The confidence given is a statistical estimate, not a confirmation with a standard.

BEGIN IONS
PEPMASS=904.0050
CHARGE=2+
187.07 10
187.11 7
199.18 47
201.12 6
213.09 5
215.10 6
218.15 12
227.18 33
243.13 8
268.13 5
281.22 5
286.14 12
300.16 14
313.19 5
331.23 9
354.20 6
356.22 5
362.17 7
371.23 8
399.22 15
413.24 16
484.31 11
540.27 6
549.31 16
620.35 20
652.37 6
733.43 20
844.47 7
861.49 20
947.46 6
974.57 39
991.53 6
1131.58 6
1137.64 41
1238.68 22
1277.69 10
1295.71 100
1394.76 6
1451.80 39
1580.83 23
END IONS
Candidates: {"ILEGVGTYLQLASMLAK": "99%"}
Molecular formula: C82H139N19O24S
Monoisotopic mass: 1805.9961 Da
Mass error: -0.4 ppm
Share of listed intensity explained: 87%
Cleavages seen: 13 of 16
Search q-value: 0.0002
Measured neutral mass: 1805.995 Da
Peak assignments: 218.15 [y2], 331.23 [y3], 549.31 [y5], 620.35 [y6], 733.43 [y7], 861.49 [y8], 974.57 [y9], 1137.64 [y10], 1238.68 [y11], 1295.71 [y12], 1451.80 [y14], 1580.83 [y15], 227.18 [b2], 356.22 [b3], 413.24 [b4], 201.12 [y2-NH3], 844.47 [y8-NH3], 1277.69 [y12-H2O], 652.37 [b7-H2O], 199.18 [a2], 187.07 [int(EG)], 243.13 [int(LE)], 268.13 [int(EGV-H2O)], 286.14 [int(EGV)], 300.16 [int(LEG)], 313.19 [int(QLA)], 399.22 [int(LEGV)]

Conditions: In terms of species, the sample is from Saccharomyces cerevisiae. Sample conditions: material: affinity pull-down eluate. The protease used was trypsin. Instrument: Orbitrap Fusion Lumos. Processing: isotope clusters collapsed and converted to charge 1; other peaks left as measured.